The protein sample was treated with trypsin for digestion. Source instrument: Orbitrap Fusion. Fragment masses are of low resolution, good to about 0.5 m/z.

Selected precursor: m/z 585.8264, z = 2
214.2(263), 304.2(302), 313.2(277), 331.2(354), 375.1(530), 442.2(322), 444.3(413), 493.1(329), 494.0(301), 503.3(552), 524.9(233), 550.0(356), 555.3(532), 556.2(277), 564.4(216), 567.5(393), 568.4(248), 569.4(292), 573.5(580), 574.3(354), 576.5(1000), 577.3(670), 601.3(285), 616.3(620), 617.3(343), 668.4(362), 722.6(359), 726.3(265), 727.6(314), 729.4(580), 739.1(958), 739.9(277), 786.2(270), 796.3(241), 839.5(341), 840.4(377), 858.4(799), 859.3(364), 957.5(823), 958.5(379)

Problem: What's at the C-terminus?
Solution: R (arginine).

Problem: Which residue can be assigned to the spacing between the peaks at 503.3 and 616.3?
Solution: The spacing comes out at 113.0. That corresponds to leucine or isoleucine (L/I), residue mass 113.1.

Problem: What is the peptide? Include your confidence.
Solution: VNVEILQAER (prob. 99%)

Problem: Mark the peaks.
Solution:
214.2 b2+
304.2 y2+
313.2 b3+
375.1 y3+
442.2 b4+
503.3 y4+
555.3 b5+
616.3 y5+
668.4 b6+
729.4 y6+
796.3 b7+
858.4 y7+
859.3 y7+ iso1
957.5 y8+
958.5 y8+ iso1

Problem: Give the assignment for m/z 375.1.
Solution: Ion y3+ is the peak at m/z 375.1: the last 3 residues (AER), charge 1+.

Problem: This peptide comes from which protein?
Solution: Clp R domain-containing protein (KP509_07G005700, A0A8T2UE36), residues 583 to 592.